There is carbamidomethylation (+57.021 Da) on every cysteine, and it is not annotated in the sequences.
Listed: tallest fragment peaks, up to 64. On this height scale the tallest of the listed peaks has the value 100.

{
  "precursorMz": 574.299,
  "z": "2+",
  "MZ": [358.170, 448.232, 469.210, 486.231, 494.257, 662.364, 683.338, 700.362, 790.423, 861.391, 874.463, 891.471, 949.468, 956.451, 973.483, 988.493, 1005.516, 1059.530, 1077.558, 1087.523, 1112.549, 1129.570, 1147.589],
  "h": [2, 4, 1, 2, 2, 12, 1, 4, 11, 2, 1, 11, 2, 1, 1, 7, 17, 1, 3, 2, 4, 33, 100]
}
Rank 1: AANTQK[hydroxyisobutyryl]CIR
Confidence in the match: 0.90
Modifications: hydroxyisobutyrylation on K6
Molecular formula: C46H82N16O16S
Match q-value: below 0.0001
Protein match: Alanine--tRNA ligase, cytoplasmic (Aars1, Q8BGQ7)
Residues: 69-77
Protein's organism: Mus musculus
Peaks accounted for:
prec	1147.589
y7	1005.516
y4	662.364
y5	790.423
y6	891.471
y7-NH3	988.493
y3	448.232
b6	700.362
b5	486.231
y7-H2O++	494.257
b4	358.170
b8	973.483
y8-NH3	1059.530
b6-NH3	683.338
b8-NH3	956.451

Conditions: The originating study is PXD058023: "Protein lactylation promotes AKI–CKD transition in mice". Sample species: Mus musculus. Sample details: material: kidney. Digestion protease: trypsin. Instrument = timsTOF Pro. Charge deconvolution was applied to those fragments whose charge was readable.